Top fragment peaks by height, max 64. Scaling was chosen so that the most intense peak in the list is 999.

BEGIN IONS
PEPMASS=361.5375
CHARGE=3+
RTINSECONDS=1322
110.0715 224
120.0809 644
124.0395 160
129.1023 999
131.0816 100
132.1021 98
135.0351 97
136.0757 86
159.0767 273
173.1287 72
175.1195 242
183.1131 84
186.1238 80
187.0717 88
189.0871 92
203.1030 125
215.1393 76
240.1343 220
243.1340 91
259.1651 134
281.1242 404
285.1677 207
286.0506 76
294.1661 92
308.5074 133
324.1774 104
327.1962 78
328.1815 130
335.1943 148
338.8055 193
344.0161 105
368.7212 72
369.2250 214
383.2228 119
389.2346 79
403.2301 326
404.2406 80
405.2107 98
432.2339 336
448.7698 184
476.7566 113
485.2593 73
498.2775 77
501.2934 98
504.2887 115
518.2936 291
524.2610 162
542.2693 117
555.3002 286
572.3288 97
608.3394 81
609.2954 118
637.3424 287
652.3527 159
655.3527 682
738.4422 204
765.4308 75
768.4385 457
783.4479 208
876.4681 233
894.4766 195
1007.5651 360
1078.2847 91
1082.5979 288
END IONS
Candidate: GEKLHRTEL
Reliability: 0.99
Calculated mass: 1081.5880 Da; Precursor mass error: +2.5 ppm; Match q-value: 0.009; From protein: Plectin (PLEC, Q15149); Residues: 2551-2559; Precursor neutral mass: 1081.591 Da; Stretches of unproven order: G1-E2, R6-E8
Interpreted peaks:
| m/z | ion |
|---|---|
| 132.1021 | y1 |
| 518.2936 | y4 |
| 655.3527 | y5 |
| 328.1815 | y5(2+) |
| 768.4385 | y6 |
| 448.7698 | y7(2+) |
| 187.0717 | b2 |
| 243.1340 | y2-18 |
| 637.3424 | y5-18 |
| 1007.5651 | y8-18 |
| 504.2887 | y8-18(2+) |
| 159.0767 | a2 |
| 1082.5979 | parent |
| 524.2610 | internal HRTE |
| 110.0715 | immonium H |

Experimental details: The biological source of the sample is Homo sapiens. Sample details: material: primary tumor tissue (colon); clinical group: colorectal adenocarcinoma; extract: HLA class I peptides (W6/32 immunoprecipitation). No protease digestion was performed before the peptides were measured. Acquisition instrument: Orbitrap Ascend.